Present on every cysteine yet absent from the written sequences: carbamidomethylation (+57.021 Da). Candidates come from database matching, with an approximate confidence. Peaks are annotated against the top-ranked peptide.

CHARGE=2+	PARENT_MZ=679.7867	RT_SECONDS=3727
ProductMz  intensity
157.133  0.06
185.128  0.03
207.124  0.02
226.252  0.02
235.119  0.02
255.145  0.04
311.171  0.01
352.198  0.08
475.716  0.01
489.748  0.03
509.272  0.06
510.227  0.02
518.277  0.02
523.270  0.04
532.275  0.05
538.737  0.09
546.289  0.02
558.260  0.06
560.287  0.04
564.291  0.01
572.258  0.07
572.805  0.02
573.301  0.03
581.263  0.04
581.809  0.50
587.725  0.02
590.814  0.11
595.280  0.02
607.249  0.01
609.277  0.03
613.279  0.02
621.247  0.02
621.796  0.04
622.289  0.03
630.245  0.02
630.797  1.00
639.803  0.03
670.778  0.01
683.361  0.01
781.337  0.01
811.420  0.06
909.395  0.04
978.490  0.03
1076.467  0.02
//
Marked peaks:
255.145: y(2) +HV
352.198: y(3) +P
475.716: y(7)(2+)
587.725: y(9)(2+) +GS(ph)
185.128: b(2) +AL
621.247: b(10)(2+)
510.227: y(8)-H3PO4(2+)
1076.467: y(9)-H3PO4
538.737: y(9)-H3PO4(2+)
595.280: y(10)-H3PO4(2+)
311.171: b(4)-H3PO4
781.337: b(7)-H3PO4
909.395: b(8)-H3PO4
572.258: b(10)-H3PO4(2+)
157.133: a(2)
630.797: parent-H3PO4(2+)
670.778: parent-H2O(2+)
207.124: PH-CO internal
235.119: PH internal
Candidate sequences: {"ALGS(ph)FRS(ph)QPHV": "near certain, 99%"}
PTMs: phosphorylation on S4 and phosphorylation on S7
Molecular formula: C53H85N17O21P2
Monoisotopic mass: 1357.5581 Da
Mass error: +0.5 ppm
Bonds covered: 5 of 10
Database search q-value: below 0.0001
Observed mass: 1357.559 Da
Order not fixed by the main ion series: A1-L2, G3-S4, F5-Q8

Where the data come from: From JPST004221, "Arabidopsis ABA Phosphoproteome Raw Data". The material is from Arabidopsis thaliana. Conditions of this sample: strain: Col-0; genotype: wild type; material: root; treatment: abscisic acid (ABA); dose: 50 µM; time: 0 min; extract: phosphopeptide enrichment (HAMMOC). Proteins were cut into peptides with trypsin. MS/MS on Q Exactive, fragmentation by HCD.